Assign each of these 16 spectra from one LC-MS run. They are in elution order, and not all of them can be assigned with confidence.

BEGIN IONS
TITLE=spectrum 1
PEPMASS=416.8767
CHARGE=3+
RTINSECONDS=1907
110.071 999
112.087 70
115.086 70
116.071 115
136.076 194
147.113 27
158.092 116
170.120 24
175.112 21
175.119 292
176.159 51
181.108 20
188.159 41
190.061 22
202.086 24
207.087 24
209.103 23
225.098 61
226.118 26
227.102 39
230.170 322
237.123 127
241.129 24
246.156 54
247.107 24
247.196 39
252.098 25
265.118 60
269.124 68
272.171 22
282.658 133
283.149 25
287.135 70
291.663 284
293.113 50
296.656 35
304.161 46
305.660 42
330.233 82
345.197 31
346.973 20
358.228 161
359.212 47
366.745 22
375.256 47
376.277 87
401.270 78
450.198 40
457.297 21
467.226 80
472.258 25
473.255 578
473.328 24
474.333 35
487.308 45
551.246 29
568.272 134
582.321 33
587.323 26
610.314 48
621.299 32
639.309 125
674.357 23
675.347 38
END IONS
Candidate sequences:
1) [TMT6plex]-QDHATYER (99%)
Monoisotopic mass: 1247.6098 Da
Explained intensity: 68%
Measured neutral mass: 1247.608 Da
Peak annotations:
175.119,y1 +R
304.161,y2 +E
467.226,y3 +Y
568.272,y4 +T
639.309,y5 +A
358.228,b1 +[TMT6plex]-Q
473.255,b2 +D
610.314,b3 +H
305.660,b3++
158.092,y1-NH3
287.135,y2-NH3
450.198,y3-NH3
551.246,y4-NH3
621.299,y5-H2O
296.656,b3-H2O++
330.233,a1
582.321,a3
181.108,int HA-CO
209.103,int HA
237.123,int TY-CO
247.107,int TY-H2O
265.118,int TY
293.113,int YE
110.071,immonium H
112.087,immonium R-NH3
136.076,immonium Y
230.170,whole tag

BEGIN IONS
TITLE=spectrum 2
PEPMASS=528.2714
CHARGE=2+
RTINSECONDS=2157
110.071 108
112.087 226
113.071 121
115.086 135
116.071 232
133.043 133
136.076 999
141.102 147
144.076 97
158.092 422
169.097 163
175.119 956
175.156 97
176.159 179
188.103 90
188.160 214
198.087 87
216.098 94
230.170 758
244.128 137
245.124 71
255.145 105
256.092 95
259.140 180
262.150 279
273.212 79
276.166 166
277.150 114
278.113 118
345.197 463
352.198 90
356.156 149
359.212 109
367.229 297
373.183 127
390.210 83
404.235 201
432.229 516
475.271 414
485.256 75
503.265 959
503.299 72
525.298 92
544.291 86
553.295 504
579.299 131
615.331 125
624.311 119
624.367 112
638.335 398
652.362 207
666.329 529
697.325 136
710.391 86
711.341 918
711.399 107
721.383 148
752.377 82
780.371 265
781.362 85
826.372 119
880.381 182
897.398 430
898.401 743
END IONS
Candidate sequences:
1) [TMT6plex]-DSAYNTR (99%)
Monoisotopic mass: 1054.5246 Da
Explained intensity: 59%
Measured neutral mass: 1054.528 Da
Peak annotations:
175.119,y1 +R
276.166,y2 +T
390.210,y3 +N
624.311,y5 +AY
711.341,y6 +S
345.197,b1 +[TMT6plex]-D
432.229,b2 +S
503.265,b3 +A
666.329,b4 +Y
780.371,b5 +N
158.092,y1-NH3
259.140,y2-NH3
373.183,y3-NH3
485.256,b3-H2O
404.235,a2
475.271,a3
638.335,a4
752.377,a5
188.103,int NT-CO
198.087,int NT-H2O
216.098,int NT
278.113,int YN
112.087,immonium R-NH3
136.076,immonium Y
230.170,whole tag

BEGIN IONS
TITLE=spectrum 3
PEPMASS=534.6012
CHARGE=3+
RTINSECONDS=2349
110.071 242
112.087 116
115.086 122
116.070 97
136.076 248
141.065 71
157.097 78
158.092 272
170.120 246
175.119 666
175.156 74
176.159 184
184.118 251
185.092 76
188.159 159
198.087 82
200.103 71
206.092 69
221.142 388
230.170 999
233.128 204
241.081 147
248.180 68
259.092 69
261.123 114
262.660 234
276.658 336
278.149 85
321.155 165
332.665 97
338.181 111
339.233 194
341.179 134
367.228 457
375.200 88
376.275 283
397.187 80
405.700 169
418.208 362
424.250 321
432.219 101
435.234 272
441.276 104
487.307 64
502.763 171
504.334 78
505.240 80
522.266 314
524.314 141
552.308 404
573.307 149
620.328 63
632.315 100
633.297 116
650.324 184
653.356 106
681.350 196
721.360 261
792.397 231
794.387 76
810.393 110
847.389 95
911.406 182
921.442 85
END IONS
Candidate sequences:
1) [TMT6plex]-HGQEEAAQSPYR (99%)
Monoisotopic mass: 1600.7797 Da
Explained intensity: 72%
Measured neutral mass: 1600.782 Da
Peak annotations:
175.119,y1 +R
338.181,y2 +Y
435.234,y3 +P
522.266,y4 +S
650.324,y5 +Q
721.360,y6 +A
792.397,y7 +A
921.442,y8 +E
367.228,b1 +[TMT6plex]-H
184.118,b1++
424.250,b2 +G
552.308,b3 +Q
276.658,b3++
681.350,b4 +E
341.179,b4++
810.393,b5 +E
405.700,b5++
158.092,y1-NH3
321.155,y2-NH3
418.208,y3-NH3
505.240,y4-NH3
632.315,y5-H2O
633.297,y5-NH3
332.665,b4-NH3++
397.187,b5-NH3++
339.233,a1
524.314,a3
653.356,a4
157.097,int SP-CO
185.092,int SP
200.103,int AQ
233.128,int PY-CO
241.081,int EE-H2O
259.092,int EE
261.123,int PY
110.071,immonium H
112.087,immonium R-NH3
136.076,immonium Y
230.170,whole tag

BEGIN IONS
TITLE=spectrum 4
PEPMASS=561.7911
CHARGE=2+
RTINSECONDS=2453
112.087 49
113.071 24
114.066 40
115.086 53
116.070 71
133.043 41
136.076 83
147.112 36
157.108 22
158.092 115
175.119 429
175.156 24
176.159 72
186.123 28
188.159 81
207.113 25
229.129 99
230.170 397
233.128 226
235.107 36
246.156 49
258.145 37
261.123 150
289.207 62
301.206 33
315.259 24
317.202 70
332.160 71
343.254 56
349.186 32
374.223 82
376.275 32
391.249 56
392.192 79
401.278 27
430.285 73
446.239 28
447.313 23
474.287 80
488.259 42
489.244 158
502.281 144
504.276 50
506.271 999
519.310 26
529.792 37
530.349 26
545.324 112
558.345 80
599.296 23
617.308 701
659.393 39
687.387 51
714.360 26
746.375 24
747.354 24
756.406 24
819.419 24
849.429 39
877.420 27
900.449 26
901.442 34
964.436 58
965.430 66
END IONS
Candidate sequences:
1) [TMT6plex]-SGQDPYAR (99%)
Monoisotopic mass: 1121.5668 Da
Explained intensity: 73%
Measured neutral mass: 1121.568 Da
Peak annotations:
175.119,y1 +R
246.156,y2 +A
506.271,y4 +PY
317.202,b1 +[TMT6plex]-S
374.223,b2 +G
502.281,b3 +Q
617.308,b4 +D
714.360,b5 +P
877.420,b6 +Y
157.108,y1-H2O
158.092,y1-NH3
229.129,y2-NH3
392.192,y3-NH3
488.259,y4-H2O
489.244,y4-NH3
599.296,b4-H2O
289.207,a1
474.287,a3
849.429,a6
207.113,int YA-CO
233.128,int PY-CO
235.107,int YA
261.123,int PY
332.160,int PYA
112.087,immonium R-NH3
136.076,immonium Y
230.170,whole tag

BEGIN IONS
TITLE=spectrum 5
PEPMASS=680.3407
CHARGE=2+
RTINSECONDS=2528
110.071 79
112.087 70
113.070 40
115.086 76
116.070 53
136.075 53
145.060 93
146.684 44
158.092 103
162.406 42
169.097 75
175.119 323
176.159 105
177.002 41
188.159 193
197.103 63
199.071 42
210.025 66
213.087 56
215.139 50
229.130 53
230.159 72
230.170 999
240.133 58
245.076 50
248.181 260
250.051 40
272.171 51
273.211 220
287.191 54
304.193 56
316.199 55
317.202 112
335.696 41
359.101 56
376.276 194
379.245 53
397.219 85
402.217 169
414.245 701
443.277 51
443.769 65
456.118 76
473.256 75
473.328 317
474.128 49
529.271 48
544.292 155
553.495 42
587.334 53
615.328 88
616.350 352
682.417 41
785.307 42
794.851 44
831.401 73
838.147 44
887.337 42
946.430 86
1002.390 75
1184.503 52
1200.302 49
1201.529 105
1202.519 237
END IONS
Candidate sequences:
1) [TMT6plex]-GDAAATDDPAAR (99%)
Monoisotopic mass: 1358.6629 Da
Explained intensity: 44%
Measured neutral mass: 1358.667 Da
Peak annotations:
175.119,y1 +R
414.245,y4 +PAA
529.271,y5 +D
287.191,b1 +[TMT6plex]-G
402.217,b2 +D
473.256,b3 +A
544.292,b4 +A
615.328,b5 +A
831.401,b7 +TD
946.430,b8 +D
158.092,y1-NH3
229.130,y2-NH3
397.219,y4-NH3
587.334,a5
240.133,int PAA
112.087,immonium R-NH3
230.170,whole tag

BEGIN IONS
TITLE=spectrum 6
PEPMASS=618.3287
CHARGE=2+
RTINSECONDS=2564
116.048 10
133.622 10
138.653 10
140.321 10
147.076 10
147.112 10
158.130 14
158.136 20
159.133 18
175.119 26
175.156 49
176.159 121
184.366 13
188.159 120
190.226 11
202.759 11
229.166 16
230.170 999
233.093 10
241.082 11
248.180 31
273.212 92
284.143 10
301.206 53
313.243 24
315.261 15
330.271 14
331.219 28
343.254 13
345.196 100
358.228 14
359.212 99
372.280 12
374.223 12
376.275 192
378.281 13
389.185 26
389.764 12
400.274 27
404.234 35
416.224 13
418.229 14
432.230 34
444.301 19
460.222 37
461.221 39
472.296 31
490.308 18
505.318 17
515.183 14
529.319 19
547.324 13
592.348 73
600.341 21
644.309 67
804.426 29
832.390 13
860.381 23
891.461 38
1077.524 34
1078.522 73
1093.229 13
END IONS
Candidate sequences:
1) [TMT6plex]-DSPDSEK[TMT6plex] (95%)
Monoisotopic mass: 1234.6447 Da
Explained intensity: 54%
Measured neutral mass: 1234.643 Da
Peak annotations:
376.275,y1 +K[TMT6plex]
505.318,y2 +E
592.348,y3 +S
804.426,y5 +PD
891.461,y6 +S
345.196,b1 +[TMT6plex]-D
432.230,b2 +S
644.309,b4 +PD
860.381,b6 +SE
404.234,a2
832.390,a6
230.170,whole tag

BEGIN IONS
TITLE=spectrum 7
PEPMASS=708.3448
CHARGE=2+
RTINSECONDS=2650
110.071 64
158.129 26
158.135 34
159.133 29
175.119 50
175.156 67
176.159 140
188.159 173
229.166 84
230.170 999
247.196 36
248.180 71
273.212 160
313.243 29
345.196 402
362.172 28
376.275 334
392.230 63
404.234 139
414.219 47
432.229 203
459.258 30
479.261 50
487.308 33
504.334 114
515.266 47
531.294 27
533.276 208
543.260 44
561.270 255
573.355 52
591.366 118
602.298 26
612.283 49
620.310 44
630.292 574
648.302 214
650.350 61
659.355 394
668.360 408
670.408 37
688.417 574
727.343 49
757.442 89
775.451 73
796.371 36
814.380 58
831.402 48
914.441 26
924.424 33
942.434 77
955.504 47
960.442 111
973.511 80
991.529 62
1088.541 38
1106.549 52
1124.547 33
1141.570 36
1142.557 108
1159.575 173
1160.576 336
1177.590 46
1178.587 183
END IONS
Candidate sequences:
1) [TMT6plex]-DSES[Phospho]PSQK[TMT6plex] (99%)
Monoisotopic mass: 1414.6747 Da
Explained intensity: 59%
Measured neutral mass: 1414.675 Da
Peak annotations:
376.275,y1 +K[TMT6plex]
504.334,y2 +Q
591.366,y3 +S
688.417,y4 +P
345.196,b1 +[TMT6plex]-D
432.229,b2 +S
561.270,b3 +E
487.308,y2-NH3
573.355,y3-H2O
670.408,y4-H2O
757.442,y5-H3PO4
973.511,y7-H3PO4
414.219,b2-H2O
543.260,b3-H2O
630.292,b4-H3PO4
727.343,b5-H3PO4
814.380,b6-H3PO4
942.434,b7-H3PO4
404.234,a2
533.276,a3
659.355,prec-H3PO4++
230.170,whole tag

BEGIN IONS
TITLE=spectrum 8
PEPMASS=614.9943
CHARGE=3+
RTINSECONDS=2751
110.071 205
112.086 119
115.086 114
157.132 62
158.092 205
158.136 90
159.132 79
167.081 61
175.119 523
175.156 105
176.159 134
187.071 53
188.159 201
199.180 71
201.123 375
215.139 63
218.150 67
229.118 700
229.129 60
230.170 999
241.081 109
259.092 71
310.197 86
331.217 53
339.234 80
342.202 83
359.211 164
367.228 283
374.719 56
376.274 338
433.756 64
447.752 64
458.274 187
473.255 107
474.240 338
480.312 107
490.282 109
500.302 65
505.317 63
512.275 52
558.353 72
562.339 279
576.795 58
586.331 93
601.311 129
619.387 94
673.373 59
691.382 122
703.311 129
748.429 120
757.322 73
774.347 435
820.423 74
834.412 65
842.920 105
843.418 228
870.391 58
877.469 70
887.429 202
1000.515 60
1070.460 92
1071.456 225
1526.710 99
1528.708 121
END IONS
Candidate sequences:
1) [TMT6plex]-HLREEEEEGEK[TMT6plex] (99%)
Monoisotopic mass: 1841.9525 Da
Explained intensity: 34%
Measured neutral mass: 1841.961 Da
Peak annotations:
376.274,y1 +K[TMT6plex]
505.317,y2 +E
562.339,y3 +G
691.382,y4 +E
820.423,y5 +E
367.228,b1 +[TMT6plex]-H
480.312,b2 +L
447.752,b5++ +REE
512.275,b6++ +E
576.795,b7++ +E
673.373,y4-H2O
619.387,b3-NH3
310.197,b3-NH3++
748.429,b4-NH3
374.719,b4-NH3++
877.469,b5-NH3
339.234,a1
110.071,immonium H
112.086,immonium R-NH3
230.170,whole tag

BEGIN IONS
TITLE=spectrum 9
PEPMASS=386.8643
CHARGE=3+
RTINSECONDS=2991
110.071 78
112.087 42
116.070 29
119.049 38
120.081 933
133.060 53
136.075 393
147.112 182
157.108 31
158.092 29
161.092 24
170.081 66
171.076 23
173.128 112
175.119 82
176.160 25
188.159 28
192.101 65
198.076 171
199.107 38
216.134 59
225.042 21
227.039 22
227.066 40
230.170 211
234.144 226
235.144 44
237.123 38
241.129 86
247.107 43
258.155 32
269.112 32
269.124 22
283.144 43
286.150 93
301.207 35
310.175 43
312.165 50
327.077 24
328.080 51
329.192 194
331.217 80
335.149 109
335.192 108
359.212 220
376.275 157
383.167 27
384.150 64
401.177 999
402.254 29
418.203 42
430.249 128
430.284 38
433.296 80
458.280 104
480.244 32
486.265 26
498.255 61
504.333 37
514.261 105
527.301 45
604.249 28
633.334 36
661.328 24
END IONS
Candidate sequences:
1) [TMT6plex]-EVPGPDC[Carbamidomethyl]R (90%)
Monoisotopic mass: 1157.5702 Da
Explained intensity: 15%
Measured neutral mass: 1157.571 Da
Peak annotations:
175.119,y1 +R
335.149,y2 +C[Carbamidomethyl]
604.249,y5 +GPD
359.212,b1 +[TMT6plex]-E
458.280,b2 +V
157.108,y1-H2O
158.092,y1-NH3
331.217,a1
430.284,a2
112.087,immonium R-NH3
230.170,whole tag

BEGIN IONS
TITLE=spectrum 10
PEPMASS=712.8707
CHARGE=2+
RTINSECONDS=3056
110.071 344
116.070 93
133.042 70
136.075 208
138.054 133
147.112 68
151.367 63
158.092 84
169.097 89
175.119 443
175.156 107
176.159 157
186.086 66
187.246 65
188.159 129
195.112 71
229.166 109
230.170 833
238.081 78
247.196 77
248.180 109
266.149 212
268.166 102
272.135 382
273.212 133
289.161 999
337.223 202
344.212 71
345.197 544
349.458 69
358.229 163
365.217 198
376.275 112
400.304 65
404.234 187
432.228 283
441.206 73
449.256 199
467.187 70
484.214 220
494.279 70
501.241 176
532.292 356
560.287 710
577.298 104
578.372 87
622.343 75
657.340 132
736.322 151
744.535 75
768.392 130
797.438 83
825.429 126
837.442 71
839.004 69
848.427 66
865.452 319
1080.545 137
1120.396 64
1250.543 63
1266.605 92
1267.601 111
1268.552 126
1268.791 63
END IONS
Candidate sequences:
1) [TMT6plex]-DSQPPAVPDNR (99%)
Monoisotopic mass: 1423.7258 Da
Explained intensity: 63%
Measured neutral mass: 1423.727 Da
Peak annotations:
175.119,y1 +R
289.161,y2 +N
501.241,y4 +PD
768.392,y7 +PAV
865.452,y8 +P
1080.545,y10 +SQ
345.197,b1 +[TMT6plex]-D
432.228,b2 +S
560.287,b3 +Q
657.340,b4 +P
825.429,b6 +PA
158.092,y1-NH3
272.135,y2-NH3
484.214,y4-NH3
848.427,y8-NH3
404.234,a2
532.292,a3
797.438,a6
169.097,int PA
195.112,int PP
266.149,int PPA
268.166,int PAV
365.217,int PPAV
577.298,int PPAVPD
230.170,whole tag

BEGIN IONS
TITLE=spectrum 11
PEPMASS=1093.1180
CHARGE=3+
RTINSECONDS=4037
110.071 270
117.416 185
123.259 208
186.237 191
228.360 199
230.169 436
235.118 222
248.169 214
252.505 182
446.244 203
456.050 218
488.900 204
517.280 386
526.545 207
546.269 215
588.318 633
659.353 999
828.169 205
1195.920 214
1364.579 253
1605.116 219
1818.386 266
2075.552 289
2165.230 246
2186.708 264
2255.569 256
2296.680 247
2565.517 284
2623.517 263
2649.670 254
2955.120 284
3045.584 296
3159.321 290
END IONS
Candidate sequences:
1) [TMT6plex]-SEAAAPHT[Phospho]DAGGGLS[Phospho]SDEEEGTSSQAEAAR (25%)
2) [TMT6plex]-SEAAAPHT[Phospho]DAGGGLSS[Phospho]DEEEGTSSQAEAAR (25%)
These differ only in where the modification sits.
Measured neutral mass: 3276.332 Da
Peak annotations, assuming the first:
1364.579,y13
446.244,b2 +[TMT6plex]-SE
517.280,b3 +A
588.318,b4 +A
659.353,b5 +A
546.269,b9-H3PO4++
110.071,immonium H
230.169,whole tag

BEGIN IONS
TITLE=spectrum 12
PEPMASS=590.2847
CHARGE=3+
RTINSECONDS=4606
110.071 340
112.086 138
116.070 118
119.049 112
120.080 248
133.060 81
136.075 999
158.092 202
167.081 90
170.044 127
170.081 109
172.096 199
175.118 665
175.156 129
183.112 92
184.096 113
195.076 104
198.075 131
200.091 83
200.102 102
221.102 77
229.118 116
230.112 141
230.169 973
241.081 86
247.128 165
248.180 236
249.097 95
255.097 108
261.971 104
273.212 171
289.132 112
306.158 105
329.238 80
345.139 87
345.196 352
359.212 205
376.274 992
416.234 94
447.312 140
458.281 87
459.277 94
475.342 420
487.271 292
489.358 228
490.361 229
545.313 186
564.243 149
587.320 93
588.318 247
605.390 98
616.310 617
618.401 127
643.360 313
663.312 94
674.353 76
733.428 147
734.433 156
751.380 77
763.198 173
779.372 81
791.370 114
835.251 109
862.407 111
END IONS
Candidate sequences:
1) [TMT6plex]-EQEYQAQVEEMR (99%)
Monoisotopic mass: 1767.8301 Da
Explained intensity: 41%
Measured neutral mass: 1767.832 Da
Peak annotations:
175.118,y1 +R
306.158,y2 +M
564.243,y4 +EE
663.312,y5 +V
791.370,y6 +Q
862.407,y7 +A
359.212,b1 +[TMT6plex]-E
487.271,b2 +Q
616.310,b3 +E
779.372,b4 +Y
158.092,y1-NH3
289.132,y2-NH3
459.277,a2
588.318,a3
751.380,a4
112.086,immonium R-NH3
136.075,immonium Y
230.169,whole tag

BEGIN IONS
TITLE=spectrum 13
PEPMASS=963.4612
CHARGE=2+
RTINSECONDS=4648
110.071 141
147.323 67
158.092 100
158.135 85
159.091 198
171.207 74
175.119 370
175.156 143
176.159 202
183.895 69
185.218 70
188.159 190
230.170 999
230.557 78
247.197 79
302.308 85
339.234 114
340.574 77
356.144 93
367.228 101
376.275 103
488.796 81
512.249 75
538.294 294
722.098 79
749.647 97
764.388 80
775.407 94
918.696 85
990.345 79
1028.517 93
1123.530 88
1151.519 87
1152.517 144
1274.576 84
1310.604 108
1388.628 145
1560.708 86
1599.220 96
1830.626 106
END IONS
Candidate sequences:
1) [TMT6plex]-HGNPEEEEWLTAER (90%)
Monoisotopic mass: 1924.9118 Da
Explained intensity: 52%
Measured neutral mass: 1924.908 Da
Peak annotations:
175.119,y1 +R
775.407,y6
1388.628,y11
367.228,b1 +[TMT6plex]-H
538.294,b3 +GN
764.388,b5 +PE
1151.519,b8 +EEE
158.092,y1-NH3
339.234,a1
356.144,int PEE
110.071,immonium H
159.091,immonium W
230.170,whole tag

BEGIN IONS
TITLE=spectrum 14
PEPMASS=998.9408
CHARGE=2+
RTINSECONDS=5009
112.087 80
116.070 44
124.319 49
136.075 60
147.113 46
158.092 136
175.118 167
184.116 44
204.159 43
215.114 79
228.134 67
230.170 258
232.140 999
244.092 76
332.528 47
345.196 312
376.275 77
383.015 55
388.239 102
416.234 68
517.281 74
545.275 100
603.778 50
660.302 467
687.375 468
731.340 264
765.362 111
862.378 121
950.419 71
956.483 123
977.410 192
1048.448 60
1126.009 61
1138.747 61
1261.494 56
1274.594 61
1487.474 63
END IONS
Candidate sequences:
1) [TMT6plex]-DAEDAMDAM[Oxidation]DGAVLDGR (99%)
Monoisotopic mass: 1995.8717 Da
Explained intensity: 81%
Measured neutral mass: 1995.867 Da
Peak annotations:
175.118,y1 +R
232.140,y2 +G
687.375,y7
345.196,b1 +[TMT6plex]-D
416.234,b2 +A
545.275,b3 +E
660.302,b4 +D
731.340,b5 +A
862.378,b6 +M
977.410,b7 +D
1048.448,b8 +A
158.092,y1-NH3
215.114,y2-NH3
956.483,y10-CH4SO
388.239,a2
517.281,a3
228.134,int GAV
244.092,int DGA
112.087,immonium R-NH3
230.170,whole tag

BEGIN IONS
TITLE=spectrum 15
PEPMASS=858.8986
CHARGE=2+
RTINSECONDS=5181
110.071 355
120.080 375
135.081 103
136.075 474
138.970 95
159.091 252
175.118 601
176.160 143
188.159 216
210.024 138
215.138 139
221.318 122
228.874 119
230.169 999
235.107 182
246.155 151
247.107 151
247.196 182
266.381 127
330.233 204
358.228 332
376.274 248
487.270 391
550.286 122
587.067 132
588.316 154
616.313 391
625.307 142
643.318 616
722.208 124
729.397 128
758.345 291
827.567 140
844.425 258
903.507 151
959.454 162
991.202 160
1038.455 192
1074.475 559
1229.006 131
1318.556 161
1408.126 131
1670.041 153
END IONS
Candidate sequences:
1) [TMT6plex]-QEELDDDFSYAR (99%)
Monoisotopic mass: 1715.7841 Da
Explained intensity: 62%
Measured neutral mass: 1715.783 Da
Peak annotations:
175.118,y1 +R
246.155,y2 +A
643.318,y5 +FSY
758.345,y6 +D
358.228,b1 +[TMT6plex]-Q
487.270,b2 +E
616.313,b3 +E
729.397,b4 +L
844.425,b5 +D
959.454,b6 +D
1074.475,b7 +D
625.307,y5-H2O
330.233,a1
588.316,a3
235.107,int FS
120.080,immonium F
136.075,immonium Y
230.169,whole tag

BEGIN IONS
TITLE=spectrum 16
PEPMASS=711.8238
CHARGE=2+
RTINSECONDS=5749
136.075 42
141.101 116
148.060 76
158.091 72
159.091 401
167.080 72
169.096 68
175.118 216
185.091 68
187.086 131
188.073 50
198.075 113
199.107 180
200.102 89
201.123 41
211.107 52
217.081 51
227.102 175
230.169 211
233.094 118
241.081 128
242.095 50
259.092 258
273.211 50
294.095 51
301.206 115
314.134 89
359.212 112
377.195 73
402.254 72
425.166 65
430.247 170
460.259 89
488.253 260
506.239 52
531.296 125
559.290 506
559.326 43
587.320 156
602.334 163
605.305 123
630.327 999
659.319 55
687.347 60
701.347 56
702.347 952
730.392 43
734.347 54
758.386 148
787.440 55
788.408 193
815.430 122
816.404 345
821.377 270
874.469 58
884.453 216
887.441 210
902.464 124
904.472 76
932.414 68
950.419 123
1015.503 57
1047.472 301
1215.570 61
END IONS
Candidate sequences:
1) [TMT6plex]-AEEAWAQMEE (99%)
Monoisotopic mass: 1421.6336 Da
Explained intensity: 41%
Measured neutral mass: 1421.633 Da
Peak annotations:
148.060,y1 +E
301.206,b1 +[TMT6plex]-A
430.247,b2 +E
559.290,b3 +E
630.327,b4 +A
816.404,b5 +W
887.441,b6 +A
1015.503,b7 +Q
259.092,y2-H2O
273.211,a1
402.254,a2
531.296,a3
602.334,a4
788.408,a5
159.091,immonium W
230.169,whole tag

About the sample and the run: Biological source: Homo sapiens. Protease for the digest: trypsin. Acquisition instrument: Q Exactive.